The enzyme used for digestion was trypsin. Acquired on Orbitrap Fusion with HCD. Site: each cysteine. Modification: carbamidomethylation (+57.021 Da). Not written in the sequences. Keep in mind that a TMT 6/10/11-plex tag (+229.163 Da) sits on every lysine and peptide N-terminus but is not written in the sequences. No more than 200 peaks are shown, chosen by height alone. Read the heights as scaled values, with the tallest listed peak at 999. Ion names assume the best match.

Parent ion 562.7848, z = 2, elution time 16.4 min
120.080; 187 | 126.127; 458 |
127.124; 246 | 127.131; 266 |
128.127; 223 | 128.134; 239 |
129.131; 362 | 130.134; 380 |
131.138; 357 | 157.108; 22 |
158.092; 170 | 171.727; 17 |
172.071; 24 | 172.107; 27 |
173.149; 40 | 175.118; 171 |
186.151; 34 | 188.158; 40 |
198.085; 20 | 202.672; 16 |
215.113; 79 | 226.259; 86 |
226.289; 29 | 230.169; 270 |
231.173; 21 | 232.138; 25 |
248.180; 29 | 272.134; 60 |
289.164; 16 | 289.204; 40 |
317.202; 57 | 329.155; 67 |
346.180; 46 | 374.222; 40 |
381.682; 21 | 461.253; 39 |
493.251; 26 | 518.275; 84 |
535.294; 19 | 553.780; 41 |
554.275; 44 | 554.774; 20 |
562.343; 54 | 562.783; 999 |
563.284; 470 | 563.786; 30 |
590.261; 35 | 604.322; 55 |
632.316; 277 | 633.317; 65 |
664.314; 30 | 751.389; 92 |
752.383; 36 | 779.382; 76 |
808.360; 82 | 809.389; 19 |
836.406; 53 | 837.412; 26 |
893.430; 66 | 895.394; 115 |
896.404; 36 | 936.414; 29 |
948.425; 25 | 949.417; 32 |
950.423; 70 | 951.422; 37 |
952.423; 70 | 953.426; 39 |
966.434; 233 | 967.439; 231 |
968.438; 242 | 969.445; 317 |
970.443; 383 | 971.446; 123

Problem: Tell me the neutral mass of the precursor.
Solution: Multiplying (m/z − 1.00728) by 2 gives a neutral mass of 1123.555 Da.

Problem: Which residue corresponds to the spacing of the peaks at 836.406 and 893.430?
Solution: Between the peaks lies a gap of 57.024, matching glycine (G), for which the residue mass is 57.021.

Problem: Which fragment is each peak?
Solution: [(175.118, "y1 +R"), (232.138, "y2 +G"), (289.164, "y3 +G"), (346.180, "y4 +G"), (493.251, "y5 +F"), (664.314, "y7 +GN"), (808.360, "y9 +GS"), (317.202, "b1 +S"), (374.222, "b2 +G"), (461.253, "b3 +S"), (518.275, "b4 +G"), (632.316, "b5 +N"), (779.382, "b6 +F"), (836.406, "b7 +G"), (893.430, "b8 +G"), (157.108, "y1-H2O"), (158.092, "y1-NH3"), (215.113, "y2-NH3"), (272.134, "y3-NH3"), (329.155, "y4-NH3"), (590.261, "y6-NH3"), (289.204, "a1"), (604.322, "a5"), (751.389, "a6"), (553.780, "prec-H2O 2+"), (554.275, "prec-NH3 2+"), (562.783, "prec 2+"), (172.071, "int GN"), (120.080, "imm. F"), (230.169, "whole tag"), (126.127, "tag reporter"), (127.124, "tag reporter"), (127.131, "tag reporter"), (128.127, "tag reporter"), (128.134, "tag reporter"), (129.131, "tag reporter"), (130.134, "tag reporter"), (131.138, "tag reporter"), (231.173, "whole tag isotope"), (554.774, "prec-NH3 2+ isotope"), (563.284, "prec 2+ isotope"), (563.786, "prec 2+ 2nd isotope"), (633.317, "b5 isotope"), (837.412, "b7 isotope")]

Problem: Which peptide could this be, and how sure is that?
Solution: SGSGNFGGGR
Probability: 99%

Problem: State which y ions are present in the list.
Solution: y1, y2, y3, y4, y5, y7 and y9.